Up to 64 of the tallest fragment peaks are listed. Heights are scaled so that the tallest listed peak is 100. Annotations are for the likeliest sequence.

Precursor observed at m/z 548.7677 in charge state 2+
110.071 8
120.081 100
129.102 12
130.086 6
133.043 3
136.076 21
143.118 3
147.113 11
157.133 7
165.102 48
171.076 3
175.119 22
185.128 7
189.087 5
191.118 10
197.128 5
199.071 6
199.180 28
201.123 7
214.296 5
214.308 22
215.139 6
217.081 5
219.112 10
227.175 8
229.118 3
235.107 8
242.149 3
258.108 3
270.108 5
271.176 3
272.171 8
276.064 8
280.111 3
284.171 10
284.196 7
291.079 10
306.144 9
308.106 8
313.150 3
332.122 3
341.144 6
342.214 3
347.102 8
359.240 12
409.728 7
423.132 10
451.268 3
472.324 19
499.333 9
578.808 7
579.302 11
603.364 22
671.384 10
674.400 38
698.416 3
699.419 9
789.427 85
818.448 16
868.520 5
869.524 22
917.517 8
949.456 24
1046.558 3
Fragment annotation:
175.119 y1+
359.240 y3+
472.324 y4+
603.364 y5+
674.400 y6+
789.427 y7+
949.456 y8+
308.106 b2+
423.132 b3+
271.176 y2-NH3+
342.214 y3-NH3+
280.111 a2+
157.133 internal IA-CO
185.128 internal IA
276.064 internal C[+57.0215]D
347.102 internal C[+57.0215]DA
120.081 imm F
133.043 imm C(cam)
ID: FC[+57.0215]DAMIAIR, 50% / FC[+57.0215]DAMLAIR, 50%
These differ only by I and L, which have the same mass.
Neutral mass: 1095.521 Da

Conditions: For digestion, trypsin was used.